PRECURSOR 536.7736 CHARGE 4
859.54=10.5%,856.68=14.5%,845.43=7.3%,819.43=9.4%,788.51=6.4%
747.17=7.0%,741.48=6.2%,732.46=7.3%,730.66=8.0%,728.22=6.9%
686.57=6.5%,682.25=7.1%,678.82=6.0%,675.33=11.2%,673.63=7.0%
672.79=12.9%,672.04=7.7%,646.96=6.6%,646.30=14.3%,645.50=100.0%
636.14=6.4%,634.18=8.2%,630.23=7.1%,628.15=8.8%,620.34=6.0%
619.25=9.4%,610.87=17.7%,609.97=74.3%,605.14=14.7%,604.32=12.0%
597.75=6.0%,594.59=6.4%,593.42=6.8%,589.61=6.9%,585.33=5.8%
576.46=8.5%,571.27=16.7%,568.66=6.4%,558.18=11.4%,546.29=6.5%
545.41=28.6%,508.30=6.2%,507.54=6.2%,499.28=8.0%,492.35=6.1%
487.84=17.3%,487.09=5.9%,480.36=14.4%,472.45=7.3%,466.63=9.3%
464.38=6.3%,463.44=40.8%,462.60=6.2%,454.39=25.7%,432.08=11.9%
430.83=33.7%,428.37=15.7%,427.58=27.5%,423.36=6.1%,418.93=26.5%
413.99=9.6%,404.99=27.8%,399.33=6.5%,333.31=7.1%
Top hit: VSMLPSGVGPEYAERPEVAR (fair, 70%); or something else (speculative, 30%)
Precursor neutral mass: 2143.065 Da
Ions assigned: {"b10-H2O++": 454.39, "b10++": 463.44, "y5+": 571.27, "y7+": 856.68}

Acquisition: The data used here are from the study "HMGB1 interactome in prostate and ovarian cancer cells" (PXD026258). Source species: Homo sapiens. Sample conditions: strain: PC-3; material: cancer cells; treatment: anti-THOC5 immunoprecipitation. Protease used: trypsin. MS instrument: LTQ Orbitrap Velos | fragmentation: CID. MS2 resolution: low (0.5 m/z tolerance).